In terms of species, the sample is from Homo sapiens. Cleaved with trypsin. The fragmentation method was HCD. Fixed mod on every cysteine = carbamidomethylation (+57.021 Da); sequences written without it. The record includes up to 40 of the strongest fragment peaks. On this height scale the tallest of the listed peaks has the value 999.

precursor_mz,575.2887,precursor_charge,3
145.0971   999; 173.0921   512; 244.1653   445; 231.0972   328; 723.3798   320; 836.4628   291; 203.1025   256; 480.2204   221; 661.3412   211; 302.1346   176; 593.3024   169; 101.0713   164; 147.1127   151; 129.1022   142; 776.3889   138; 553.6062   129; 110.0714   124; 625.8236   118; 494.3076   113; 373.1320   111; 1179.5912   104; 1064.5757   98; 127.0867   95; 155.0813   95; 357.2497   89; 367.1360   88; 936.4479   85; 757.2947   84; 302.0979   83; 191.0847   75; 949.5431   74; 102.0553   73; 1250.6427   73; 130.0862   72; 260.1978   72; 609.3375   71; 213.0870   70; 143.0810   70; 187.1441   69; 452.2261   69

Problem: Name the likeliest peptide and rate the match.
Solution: TATEAADDIINN(deam)HLPK
Estimated confidence: 95%

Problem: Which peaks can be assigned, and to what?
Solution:
Imm-E 102.0553
Imm-H 110.0714
y_1-18 129.1022
y_1-17 130.0862
internal-AA 143.0810
a_2 145.0971
y_1 147.1127
b_2-18 155.0813
b_2 173.0921
internal-TE-28 203.1025
internal-TE-18 213.0870
internal-TE 231.0972
y_2 244.1653
internal-ADD 302.0979
internal-ATE 302.1346
y_3 357.2497
internal-NN(deam)H 367.1360
internal-INN(deam)H 480.2204
y_4 494.3076
y_5 609.3375
y_11^2+ 625.8236
y_12^2+ 661.3412
y_6 723.3798
b_8-18 757.2947
y_14^2+ 776.3889
y_7 836.4628
y_8 949.5431
y_9 1064.5757
y_10 1179.5912
y_11 1250.6427

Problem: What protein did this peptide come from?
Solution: Probable imidazolonepropionase (AMDHD1, Q96NU7), residues 199 to 214.

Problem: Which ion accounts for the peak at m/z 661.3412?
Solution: Peak m/z 661.3412 -> y_12^2+: the last 12 residues (AADDIINNHLPK), charge 2+.

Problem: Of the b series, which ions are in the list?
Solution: b2.

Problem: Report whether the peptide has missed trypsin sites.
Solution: The peptide contains none.